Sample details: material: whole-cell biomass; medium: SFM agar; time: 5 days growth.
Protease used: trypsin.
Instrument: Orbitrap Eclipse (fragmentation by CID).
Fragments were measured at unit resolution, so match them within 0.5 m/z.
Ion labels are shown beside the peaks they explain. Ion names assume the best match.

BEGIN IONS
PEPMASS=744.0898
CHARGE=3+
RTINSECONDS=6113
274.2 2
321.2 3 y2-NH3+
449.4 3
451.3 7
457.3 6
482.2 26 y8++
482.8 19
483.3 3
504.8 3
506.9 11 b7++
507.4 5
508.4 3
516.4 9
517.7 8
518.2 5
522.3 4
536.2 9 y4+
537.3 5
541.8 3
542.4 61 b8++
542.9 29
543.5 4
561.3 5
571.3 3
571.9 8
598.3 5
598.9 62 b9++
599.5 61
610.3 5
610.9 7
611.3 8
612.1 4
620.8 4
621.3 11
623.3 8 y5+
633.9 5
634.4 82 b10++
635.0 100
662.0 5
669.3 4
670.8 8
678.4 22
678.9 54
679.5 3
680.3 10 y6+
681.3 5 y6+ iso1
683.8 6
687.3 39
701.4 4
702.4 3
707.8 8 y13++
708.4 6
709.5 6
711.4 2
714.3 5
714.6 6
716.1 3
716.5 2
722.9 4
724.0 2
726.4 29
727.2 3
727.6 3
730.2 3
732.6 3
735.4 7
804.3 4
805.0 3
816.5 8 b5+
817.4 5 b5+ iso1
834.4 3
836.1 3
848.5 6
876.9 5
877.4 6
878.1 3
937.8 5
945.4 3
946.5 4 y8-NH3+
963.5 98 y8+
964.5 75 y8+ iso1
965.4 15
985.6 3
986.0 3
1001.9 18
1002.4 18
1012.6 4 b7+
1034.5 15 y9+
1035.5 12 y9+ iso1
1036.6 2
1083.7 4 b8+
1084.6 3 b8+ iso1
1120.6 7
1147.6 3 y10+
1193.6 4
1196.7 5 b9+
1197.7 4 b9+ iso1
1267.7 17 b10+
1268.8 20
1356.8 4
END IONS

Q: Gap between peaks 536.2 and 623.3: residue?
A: Peak-to-peak difference 87.1; matches serine (S), residue mass 87.0.

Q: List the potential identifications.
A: (+304.21)-LALVDPVALAPWGSPTYR
Certainty: 99%

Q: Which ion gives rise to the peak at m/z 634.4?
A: The ion observed at m/z 634.4 is b10++. It represents the first 10 residues (LALVDPVALA), charge 2+.

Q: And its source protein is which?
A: Oxidoreductase (KY5_5639c, A0A291QGL2), residues 132 to 149.